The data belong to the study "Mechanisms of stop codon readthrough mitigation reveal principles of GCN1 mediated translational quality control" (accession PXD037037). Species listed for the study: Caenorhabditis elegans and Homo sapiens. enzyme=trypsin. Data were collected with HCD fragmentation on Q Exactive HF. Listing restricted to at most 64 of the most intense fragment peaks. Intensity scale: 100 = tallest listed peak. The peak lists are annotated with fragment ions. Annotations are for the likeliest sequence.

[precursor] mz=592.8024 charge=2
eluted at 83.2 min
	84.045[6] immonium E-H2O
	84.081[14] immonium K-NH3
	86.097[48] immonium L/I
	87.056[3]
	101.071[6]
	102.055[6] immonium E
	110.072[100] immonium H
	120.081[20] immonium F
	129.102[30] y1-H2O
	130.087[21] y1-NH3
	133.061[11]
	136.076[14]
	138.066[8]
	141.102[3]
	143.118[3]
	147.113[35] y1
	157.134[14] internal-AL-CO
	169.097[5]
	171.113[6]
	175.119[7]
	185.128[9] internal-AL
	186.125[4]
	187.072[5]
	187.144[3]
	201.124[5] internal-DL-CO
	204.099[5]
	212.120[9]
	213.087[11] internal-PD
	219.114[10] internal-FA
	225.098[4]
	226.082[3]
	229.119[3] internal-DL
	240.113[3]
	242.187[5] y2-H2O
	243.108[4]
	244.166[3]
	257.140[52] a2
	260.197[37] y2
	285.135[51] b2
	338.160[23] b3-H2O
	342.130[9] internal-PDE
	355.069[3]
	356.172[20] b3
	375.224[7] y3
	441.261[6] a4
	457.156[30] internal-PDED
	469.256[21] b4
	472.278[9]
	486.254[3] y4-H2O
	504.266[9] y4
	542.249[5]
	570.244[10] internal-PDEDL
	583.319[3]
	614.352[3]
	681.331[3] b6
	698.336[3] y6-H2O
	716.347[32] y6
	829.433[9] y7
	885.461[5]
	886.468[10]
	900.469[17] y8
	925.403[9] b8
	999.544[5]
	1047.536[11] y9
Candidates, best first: {"HFALPDEDLK": "99%"}
Modifications: none | Molecular formula: C54H81N13O17 | Calculated mass: 1183.5873 Da | Precursor error: +2.5 ppm | Intensity explained: 82% | Cleavages seen: 8 of 9 | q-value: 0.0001 | Protein: Putative glucosylceramidase 3 (gba-3, G5ECR8) | Order not shown by the fragments: P5-D6